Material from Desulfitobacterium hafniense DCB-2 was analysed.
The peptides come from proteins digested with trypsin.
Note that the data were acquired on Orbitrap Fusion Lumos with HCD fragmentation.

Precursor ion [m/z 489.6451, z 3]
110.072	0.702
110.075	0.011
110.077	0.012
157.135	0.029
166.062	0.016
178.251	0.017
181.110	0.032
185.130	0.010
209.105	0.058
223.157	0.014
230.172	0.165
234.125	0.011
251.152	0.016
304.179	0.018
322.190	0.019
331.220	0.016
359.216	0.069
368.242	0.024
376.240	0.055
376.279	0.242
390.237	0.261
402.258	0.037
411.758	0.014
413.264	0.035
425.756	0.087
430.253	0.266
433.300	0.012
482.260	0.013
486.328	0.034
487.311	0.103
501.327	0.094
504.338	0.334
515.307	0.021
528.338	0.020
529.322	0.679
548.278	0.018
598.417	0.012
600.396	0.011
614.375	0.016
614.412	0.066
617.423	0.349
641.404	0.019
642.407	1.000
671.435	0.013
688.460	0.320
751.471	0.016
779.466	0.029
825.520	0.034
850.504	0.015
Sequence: (+229.16)-EAVLHALQK(+229.16), 0.99
PTMs: a TMT 6/10/11-plex tag on the N-terminus and a TMT 6/10/11-plex tag on K9
Formula: C61[13C]8H117N15[15N]2O17
Precursor error: +7.6 ppm
Bond coverage: 8 of 8
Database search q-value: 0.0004
Source protein: Pyruvate phosphate dikinase PEP/pyruvate-binding (Dhaf_1117, B8FZV3)
Species: Desulfitobacterium hafniense
Precursor neutral mass: 1465.913 Da
Peak assignments: imm H (110.072) | int(AL-CO) (157.135) | int(HA-CO) (181.110) | int(AL) (185.130) | int(HA) (209.105) | int(LH-CO) (223.157) | intact tag (230.172) | int(LH) (251.152) | int(LHA) (322.190) | a1 (331.220) | b1 (359.216) | y1 (376.279) | b5++ (390.237) | a2 (402.258) | y5++ (413.264) | b6++ (425.756) | b2 (430.253) | y2-H2O (486.328) | y2-NH3 (487.311) | a3 (501.327) | y2 (504.338) | b3 (529.322) | y3-NH3 (600.396) | a4 (614.412) | y3 (617.423) | b4 (642.407) | y4-NH3 (671.435) | y4 (688.460) | a5 (751.471) | b5 (779.466) | y5 (825.520) | b6 (850.504)